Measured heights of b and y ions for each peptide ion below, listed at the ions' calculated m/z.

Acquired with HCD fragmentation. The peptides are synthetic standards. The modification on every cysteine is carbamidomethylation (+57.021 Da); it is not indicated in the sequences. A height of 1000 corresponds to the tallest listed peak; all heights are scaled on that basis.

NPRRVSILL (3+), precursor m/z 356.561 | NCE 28
1. 132.102/497 = y1
2. 212.103/4 = b2
3. 245.186/43 = y2
4. 262.656/28 = b4(2+)
5. 312.190/17 = b5(2+)
6. 355.706/716 = b6(2+)
7. 368.204/6 = b3
8. 412.248/1000 = b7(2+)
9. 468.791/755 = b8(2+)
10. 477.316/11 = y8(2+)
11. 710.406/29 = b6
12. 823.490/77 = b7

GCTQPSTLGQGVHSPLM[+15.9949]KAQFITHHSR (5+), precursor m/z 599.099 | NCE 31
1. 175.119/230 = y1
2. 200.109/82 = y3(2+)
3. 218.059/1000 = b2
4. 262.151/165 = y2
5. 268.638/73 = y4(2+)
6. 319.107/241 = b3
7. 399.210/321 = y3
8. 447.166/60 = b4
9. 449.238/69 = y7(2+)
10. 513.267/74 = y8(2+)
11. 527.949/119 = y13(3+)
12. 536.269/301 = y4
13. 548.786/168 = y9(2+)
14. 602.646/234 = y15(3+)
15. 612.833/196 = y10(2+)
16. 654.676/215 = y17(3+)
17. 716.369/763 = y19(3+)
18. 750.401/228 = y6
19. 754.064/274 = y20(3+)
20. 787.746/352 = y21(3+)
21. 791.420/384 = y13(2+)
22. 816.757/361 = y22(3+)
23. 834.936/185 = y14(2+)
24. 849.108/405 = y23(3+)
25. 897.469/250 = y7
26. 903.465/214 = y15(2+)
27. 981.510/93 = y17(2+)
28. 1025.528/156 = y8
29. 1074.050/100 = y19(2+)

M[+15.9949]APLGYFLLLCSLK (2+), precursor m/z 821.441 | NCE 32
1. 147.113/188 = y1
2. 219.080/520 = b2
3. 260.197/87 = y2
4. 316.133/191 = b3
5. 347.229/208 = y3
6. 507.260/516 = y4
7. 620.344/479 = y5
8. 712.405/261 = y12(2+)
9. 733.428/527 = y6
10. 846.512/372 = y7
11. 993.580/592 = y8
12. 1156.643/355 = y9
13. 1213.665/1000 = y10
14. 1326.749/378 = y11
15. 1423.802/494 = y12

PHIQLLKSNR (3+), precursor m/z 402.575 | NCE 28
1. 175.119/482 = y1
2. 235.119/573 = b2
3. 309.190/140 = y5(2+)
4. 376.194/519 = y3
5. 476.262/298 = b4
6. 486.303/580 = y8(2+)
7. 504.289/697 = y4
8. 554.833/1000 = y9(2+)
9. 589.346/318 = b5
10. 617.373/219 = y5
11. 730.457/294 = y6
12. 858.516/202 = y7

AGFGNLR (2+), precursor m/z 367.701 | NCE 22
1. 129.066/202 = b2
2. 175.119/48 = y1
3. 276.134/41 = b3
4. 288.203/42 = y2
5. 303.672/770 = y5(2+)
6. 332.182/82 = y6(2+)
7. 333.156/12 = b4
8. 402.246/122 = y3
9. 447.199/2 = b5
10. 459.267/1000 = y4
11. 560.283/2 = b6
12. 606.336/383 = y5
13. 663.357/385 = y6

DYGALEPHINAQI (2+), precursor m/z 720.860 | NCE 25
1. 132.102/85 = y1
2. 260.160/121 = y2
3. 279.098/451 = b2
4. 331.198/55 = y3
5. 336.119/1000 = b3
6. 348.195/38 = y6(2+)
7. 396.722/12 = y7(2+)
8. 407.156/827 = b4
9. 445.241/10 = y4
10. 517.785/13 = y9(2+)
11. 520.240/320 = b5
12. 553.304/13 = y10(2+)
13. 555.764/11 = b10(2+)
14. 558.325/19 = y5
15. 581.814/61 = y11(2+)
16. 591.283/57 = b11(2+)
17. 649.283/232 = b6
18. 655.312/111 = b12(2+)
19. 663.346/13 = y12(2+)
20. 695.383/99 = y6
21. 792.436/774 = y7
22. 883.394/18 = b8
23. 921.479/402 = y8
24. 996.479/40 = b9
25. 1034.563/535 = y9
26. 1105.600/119 = y10
27. 1110.521/71 = b10
28. 1162.621/387 = y11
29. 1181.559/183 = b11
30. 1309.617/90 = b12

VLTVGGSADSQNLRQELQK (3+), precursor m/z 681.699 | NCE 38
1. 147.113/662 = y1
2. 213.160/1000 = b2
3. 275.171/294 = y2
4. 314.207/418 = b3
5. 388.255/195 = y3
6. 622.341/192 = y10(2+)
7. 715.373/144 = y12(2+)
8. 787.400/187 = y14(2+)
9. 801.458/108 = y6
10. 815.911/583 = y15(2+)
11. 865.445/229 = y16(2+)
12. 915.969/80 = y17(2+)
13. 1015.505/107 = b11
14. 1028.585/145 = y8
15. 1129.548/138 = b12
16. 1156.643/108 = y9
17. 1358.702/160 = y11
18. 1630.814/76 = y15

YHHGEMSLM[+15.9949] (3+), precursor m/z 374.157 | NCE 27
1. 166.053/1000 = y1
2. 219.598/107 = b3(2+)
3. 248.109/38 = b4(2+)
4. 279.137/27 = y2
5. 301.130/177 = b2
6. 312.630/145 = b5(2+)
7. 378.150/132 = b6(2+)
8. 421.666/483 = b7(2+)
9. 438.188/307 = b3
10. 478.208/89 = b8(2+)
11. 495.210/32 = b4
12. 624.253/249 = b5
13. 755.293/104 = b6
14. 842.325/250 = b7

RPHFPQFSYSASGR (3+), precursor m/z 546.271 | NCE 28
1. 175.119/250 = y1
2. 254.161/425 = b2
3. 269.648/125 = b4(2+)
4. 318.174/141 = b5(2+)
5. 319.172/123 = y3
6. 320.656/40 = y6(2+)
7. 382.204/1000 = b6(2+)
8. 390.210/273 = y4
9. 391.220/234 = b3
10. 455.738/371 = b7(2+)
11. 477.242/899 = y5
12. 499.254/274 = b8(2+)
13. 538.288/719 = b4
14. 550.262/433 = y10(2+)
15. 580.785/46 = b9(2+)
16. 623.796/107 = y11(2+)
17. 624.301/56 = b10(2+)
18. 640.305/645 = y6
19. 692.326/120 = y12(2+)
20. 727.337/871 = y7
21. 763.400/412 = b6
22. 874.405/679 = y8
23. 997.500/49 = b8
24. 1002.464/45 = y9
25. 1099.517/129 = y10

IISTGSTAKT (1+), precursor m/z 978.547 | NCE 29
1. 227.175/206 = b2
2. 248.160/280 = y2
3. 314.207/95 = b3
4. 319.198/138 = y3
5. 415.255/46 = b4
6. 420.245/352 = y4
7. 472.277/140 = b5
8. 507.277/281 = y5
9. 559.309/91 = b6
10. 564.299/451 = y6
11. 660.356/139 = b7
12. 665.346/436 = y7
13. 731.393/286 = b8
14. 752.378/1000 = y8
15. 859.488/271 = b9
16. 865.463/117 = y9

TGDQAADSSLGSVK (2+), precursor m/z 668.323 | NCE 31
1. 147.113/108 = y1
2. 159.076/189 = b2
3. 246.181/72 = y2
4. 274.103/383 = b3
5. 333.213/94 = y3
6. 390.235/274 = y4
7. 402.162/208 = b4
8. 432.227/5 = y9(2+)
9. 467.746/3 = y10(2+)
10. 473.199/161 = b5
11. 503.319/108 = y5
12. 531.775/19 = y11(2+)
13. 544.236/38 = b6
14. 589.288/5 = y12(2+)
15. 590.351/149 = y6
16. 677.383/372 = y7
17. 746.295/6 = b8
18. 792.410/562 = y8
19. 833.327/4 = b9
20. 863.447/1000 = y9
21. 934.484/718 = y10
22. 946.411/3 = b10
23. 1062.543/70 = y11
24. 1090.465/4 = b12
25. 1177.570/45 = y12
26. 1234.591/24 = y13

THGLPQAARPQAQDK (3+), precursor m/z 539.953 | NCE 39
1. 147.113/1000 = y1
2. 239.114/958 = b2
3. 262.140/344 = y2
4. 296.135/504 = b3
5. 409.219/168 = b4
6. 461.235/96 = y4
7. 506.272/203 = b5
8. 556.794/123 = y10(2+)
9. 605.320/954 = y11(2+)
10. 661.862/73 = y12(2+)
11. 686.347/204 = y6
12. 690.373/120 = y13(2+)
13. 842.448/89 = y7
14. 913.485/179 = y8
15. 984.522/216 = y9
16. 1112.581/176 = y10
17. 1209.633/125 = y11

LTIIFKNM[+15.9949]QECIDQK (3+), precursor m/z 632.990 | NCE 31
1. 147.113/197 = y1
2. 215.139/1000 = b2
3. 275.171/702 = y2
4. 328.223/194 = b3
5. 332.160/8 = y5(2+)
6. 390.198/353 = y3
7. 441.307/30 = b4
8. 503.282/119 = y4
9. 534.228/20 = y8(2+)
10. 591.250/26 = y9(2+)
11. 655.297/335 = y10(2+)
12. 663.313/220 = y5
13. 697.844/68 = b11(2+)
14. 728.832/952 = y11(2+)
15. 754.386/67 = b12(2+)
16. 785.374/668 = y12(2+)
17. 792.356/130 = y6
18. 830.513/9 = b7
19. 841.916/450 = y13(2+)
20. 875.929/7 = b14(2+)
21. 892.440/159 = y14(2+)
22. 920.414/89 = y7
23. 1067.450/84 = y8
24. 1181.493/232 = y9
25. 1309.588/47 = y10
26. 1394.681/14 = b11
27. 1456.656/47 = y11
28. 1569.740/7 = y12

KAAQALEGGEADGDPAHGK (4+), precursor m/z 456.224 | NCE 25
1. 147.113/15 = y1
2. 200.121/27 = b4(2+)
3. 200.139/7 = b2
4. 204.134/82 = y2
5. 235.640/58 = b5(2+)
6. 255.145/104 = y5(2+)
7. 271.176/21 = b3
8. 289.803/11 = y9(3+)
9. 292.182/59 = b6(2+)
10. 312.659/10 = y6(2+)
11. 341.169/38 = y7(2+)
12. 341.193/42 = y3
13. 351.825/20 = y11(3+)
14. 356.703/34 = b7(2+)
15. 370.832/24 = y12(3+)
16. 385.214/14 = b8(2+)
17. 398.683/105 = y8(2+)
18. 399.235/128 = b4
19. 412.230/15 = y4
20. 434.201/208 = y9(2+)
21. 451.541/12 = y14(3+)
22. 470.272/1000 = b5
23. 475.220/6 = y15(3+)
24. 498.723/48 = y10(2+)
25. 509.283/408 = y5
26. 527.233/116 = y11(2+)
27. 555.744/517 = y12(2+)
28. 583.356/280 = b6
29. 620.265/367 = y13(2+)
30. 624.310/29 = y6
31. 676.807/33 = y14(2+)
32. 681.331/159 = y7
33. 712.399/49 = b7
34. 769.420/16 = b8
35. 796.358/164 = y8
36. 826.442/21 = b9
37. 867.396/119 = y9
38. 955.484/12 = b10